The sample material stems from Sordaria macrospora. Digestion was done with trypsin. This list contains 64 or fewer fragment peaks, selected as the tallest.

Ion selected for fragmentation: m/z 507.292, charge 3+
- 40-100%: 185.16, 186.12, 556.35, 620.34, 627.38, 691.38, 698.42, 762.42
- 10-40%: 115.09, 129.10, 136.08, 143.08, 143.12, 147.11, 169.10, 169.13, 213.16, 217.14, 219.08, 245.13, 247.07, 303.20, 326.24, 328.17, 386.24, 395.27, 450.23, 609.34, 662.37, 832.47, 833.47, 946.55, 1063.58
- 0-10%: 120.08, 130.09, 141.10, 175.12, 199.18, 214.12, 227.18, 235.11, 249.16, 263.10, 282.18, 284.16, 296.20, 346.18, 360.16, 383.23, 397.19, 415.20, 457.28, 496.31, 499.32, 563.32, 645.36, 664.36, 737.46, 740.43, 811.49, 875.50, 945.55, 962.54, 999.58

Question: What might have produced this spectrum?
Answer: VILMTSIAAGLM[Oxidation]GVK
Probability correct: 99%
Runners-up: n/a

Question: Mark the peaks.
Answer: 147.11 y1, 303.20 y3, 450.23 y4, 563.32 y5, 620.34 y6, 691.38 y7, 762.42 y8, 875.50 y9, 962.54 y10, 1063.58 y11, 213.16 b2, 326.24 b3, 457.28 b4, 645.36 b6, 129.10 y1-H2O, 130.09 y1-NH3, 386.24 y4-CH4SO, 499.32 y5-CH4SO, 556.35 y6-CH4SO, 698.42 y8-CH4SO, 999.58 y11-CH4SO, 740.43 b7-H2O, 185.16 a2, 115.09 int. AA-CO, 143.08 int. AA, 199.18 int. IL-CO, 217.14 int. LM-CO, 227.18 int. IL, 245.13 int. LM, 328.17 int. LMT-H2O, 346.18 int. LMT

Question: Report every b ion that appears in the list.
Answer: b2, b3, b4 and b6.

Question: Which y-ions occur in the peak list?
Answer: y1, y3, y4, y5, y6, y7, y8, y9, y10 and y11.